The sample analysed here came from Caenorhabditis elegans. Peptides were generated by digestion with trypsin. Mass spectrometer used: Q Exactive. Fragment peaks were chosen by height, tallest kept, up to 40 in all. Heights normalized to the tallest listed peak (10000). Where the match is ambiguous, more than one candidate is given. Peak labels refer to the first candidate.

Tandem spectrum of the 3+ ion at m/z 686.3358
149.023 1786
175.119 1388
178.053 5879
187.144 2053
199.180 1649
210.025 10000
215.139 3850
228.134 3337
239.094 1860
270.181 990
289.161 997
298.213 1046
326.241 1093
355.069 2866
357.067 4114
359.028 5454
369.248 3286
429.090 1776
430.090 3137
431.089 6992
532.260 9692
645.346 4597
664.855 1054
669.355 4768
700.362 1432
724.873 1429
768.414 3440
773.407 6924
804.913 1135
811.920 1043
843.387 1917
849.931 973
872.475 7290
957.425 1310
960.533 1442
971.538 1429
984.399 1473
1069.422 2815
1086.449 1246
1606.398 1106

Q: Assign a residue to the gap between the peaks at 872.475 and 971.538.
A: They sit 99.063 apart, and that matches valine (V) (residue mass 99.068).

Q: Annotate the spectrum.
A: 175.119: y1; 289.161: y2; 532.260: y4; 645.346: y5; 773.407: y6; 872.475: y7; 971.538: y8; 843.387: b7; 957.425: b8; 1086.449: b9; 1069.422: b9-NH3

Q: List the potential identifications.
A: QLDEDIENEVVQIGWNR [confident]